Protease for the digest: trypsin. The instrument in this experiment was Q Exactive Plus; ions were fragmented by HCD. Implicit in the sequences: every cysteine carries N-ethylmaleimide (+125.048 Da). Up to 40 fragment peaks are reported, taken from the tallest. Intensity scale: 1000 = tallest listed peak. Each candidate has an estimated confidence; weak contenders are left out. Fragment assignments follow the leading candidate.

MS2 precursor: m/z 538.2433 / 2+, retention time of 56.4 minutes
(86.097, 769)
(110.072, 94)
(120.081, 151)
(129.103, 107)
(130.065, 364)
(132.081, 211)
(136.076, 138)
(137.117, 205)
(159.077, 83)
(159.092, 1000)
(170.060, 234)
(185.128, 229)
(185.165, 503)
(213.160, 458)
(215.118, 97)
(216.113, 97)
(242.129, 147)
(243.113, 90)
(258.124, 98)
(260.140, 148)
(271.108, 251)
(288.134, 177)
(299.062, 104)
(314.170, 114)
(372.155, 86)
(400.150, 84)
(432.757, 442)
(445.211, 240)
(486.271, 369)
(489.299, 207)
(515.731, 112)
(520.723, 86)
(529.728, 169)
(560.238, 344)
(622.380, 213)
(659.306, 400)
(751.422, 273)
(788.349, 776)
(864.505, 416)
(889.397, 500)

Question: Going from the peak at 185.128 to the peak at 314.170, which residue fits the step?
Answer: The match is glutamate (E): gap 129.042, residue mass 129.043.

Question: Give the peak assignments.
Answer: 159.092: imm(W), 788.349: y6, 889.397: y7, 659.306: y5, 560.238: y4, 445.211: y3, 185.128: y1, 288.134: b2, 529.728: precursor-NH3++, 260.140: a2, 314.170: y2

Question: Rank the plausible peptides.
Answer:
* WTEVDMER(+10)	99%

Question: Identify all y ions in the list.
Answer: y1, y2, y3, y4, y5, y6 and y7.

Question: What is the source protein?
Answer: Electron transfer flavoprotein-ubiquinone oxidoreductase (Etf-QO, Q7JWF1), residues 46 to 53.

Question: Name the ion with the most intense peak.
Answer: That peak, m/z 159.092, is imm(W): the immonium ion of tryptophan.

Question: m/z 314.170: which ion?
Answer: m/z 314.170 is identified as y2, representing the last 2 residues (ER), charge 1+.